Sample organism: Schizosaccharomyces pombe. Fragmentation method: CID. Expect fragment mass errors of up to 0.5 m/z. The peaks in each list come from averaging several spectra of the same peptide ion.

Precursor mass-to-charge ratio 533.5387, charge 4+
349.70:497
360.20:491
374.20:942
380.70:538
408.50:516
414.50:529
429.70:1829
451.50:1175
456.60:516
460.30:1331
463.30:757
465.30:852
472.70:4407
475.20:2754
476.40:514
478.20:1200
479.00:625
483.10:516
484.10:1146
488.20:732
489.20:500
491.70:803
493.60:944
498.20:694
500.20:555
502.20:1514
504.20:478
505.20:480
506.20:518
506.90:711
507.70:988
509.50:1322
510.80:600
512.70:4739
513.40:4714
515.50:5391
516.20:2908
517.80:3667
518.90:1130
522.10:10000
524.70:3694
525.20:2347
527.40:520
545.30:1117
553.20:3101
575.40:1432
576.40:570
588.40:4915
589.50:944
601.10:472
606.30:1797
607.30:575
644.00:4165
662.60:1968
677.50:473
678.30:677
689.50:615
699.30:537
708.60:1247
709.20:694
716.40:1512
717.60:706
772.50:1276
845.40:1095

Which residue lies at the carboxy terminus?
K, that is, lysine.

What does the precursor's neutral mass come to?
M = (m/z − 1.00728) × 4 = 2130.126 Da.

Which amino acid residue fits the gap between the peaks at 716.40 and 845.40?
Gap of 129.00 observed, consistent with residue mass 129.04 for glutamate (E).

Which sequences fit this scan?
RPPIHINTIPM(+15.99)EQLDNVK (99%)

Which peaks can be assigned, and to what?
y3 (360.20) | y4 (475.20) | y5 (588.40) | y6 (716.40) | y7 (845.40) | y9++ (545.30) | b8++ (465.30) | b9++ (522.10) | b11++ (644.00) | b12++ (708.60) | b12+++ (472.70) | b13++ (772.50) | b13+++ (515.50) | b14+++ (553.20) | b17+++ (662.60) | y4 isotope (476.40) | y5 isotope (589.50) | y6 isotope (717.60)

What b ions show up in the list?
b8, b9, b11, b12, b13, b14 and b17.

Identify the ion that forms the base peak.
At m/z 522.10 the ion is b9++, which denotes the first 9 residues (RPPIHINTI), charge 2+.

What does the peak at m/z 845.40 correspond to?
The identity of the m/z 845.40 peak is y7: the last 7 residues (EQLDNVK), charge 1+.

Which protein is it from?
FACT complex subunit spt16 (spt16, O94267), residues 873 to 890.